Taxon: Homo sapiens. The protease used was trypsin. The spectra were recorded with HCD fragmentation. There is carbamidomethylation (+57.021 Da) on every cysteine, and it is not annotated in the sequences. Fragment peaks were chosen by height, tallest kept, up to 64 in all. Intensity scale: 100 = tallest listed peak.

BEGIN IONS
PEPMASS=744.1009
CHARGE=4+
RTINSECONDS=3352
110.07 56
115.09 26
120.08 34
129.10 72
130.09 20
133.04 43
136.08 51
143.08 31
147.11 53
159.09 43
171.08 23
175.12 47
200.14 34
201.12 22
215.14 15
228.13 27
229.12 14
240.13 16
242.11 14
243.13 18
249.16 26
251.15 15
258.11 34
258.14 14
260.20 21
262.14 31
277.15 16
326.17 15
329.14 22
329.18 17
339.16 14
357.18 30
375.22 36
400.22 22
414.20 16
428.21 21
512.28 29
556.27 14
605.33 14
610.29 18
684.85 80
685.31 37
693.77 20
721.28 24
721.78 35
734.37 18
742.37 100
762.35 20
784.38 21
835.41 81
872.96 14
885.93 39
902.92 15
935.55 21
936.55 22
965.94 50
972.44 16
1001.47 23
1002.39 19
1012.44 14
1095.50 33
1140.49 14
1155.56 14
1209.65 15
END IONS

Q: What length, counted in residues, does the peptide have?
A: The peptide has 27 residues.

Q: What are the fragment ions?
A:
| m/z | ion |
|---|---|
| 110.07 | immonium H |
| 115.09 | a2 |
| 129.10 | y1-H2O |
| 130.09 | y1-NH3 |
| 133.04 | immonium C(cam) |
| 143.08 | b2 |
| 147.11 | y1 |
| 159.09 | immonium W |
| 200.14 | VQ-CO internal |
| 201.12 | SL internal |
| 228.13 | VQ internal |
| 229.12 | EV internal |
| 251.15 | HI internal |
| 258.11 | QE internal |
| 262.14 | y2 |
| 329.14 | b4 |
| 339.16 | VQE-H2O internal |
| 357.18 | VQE internal |
| 375.22 | y3 |
| 400.22 | a5 |
| 414.20 | EGVQ internal |
| 428.21 | b5 |
| 512.28 | y4 |
| 556.27 | b6 |
| 684.85 | y12++ |
| 685.31 | b7 |
| 742.37 | y13++ |
| 784.38 | b8 |
| 835.41 | y14++ |
| 885.93 | y15++ |
| 965.94 | y16++ |
| 1001.47 | y17++ |
| 1095.50 | y19++ |

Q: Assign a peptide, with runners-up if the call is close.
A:
* AAEGVQEVSTACTWN[Deamidated]GRPCSLSVHIDK (prob. 99%)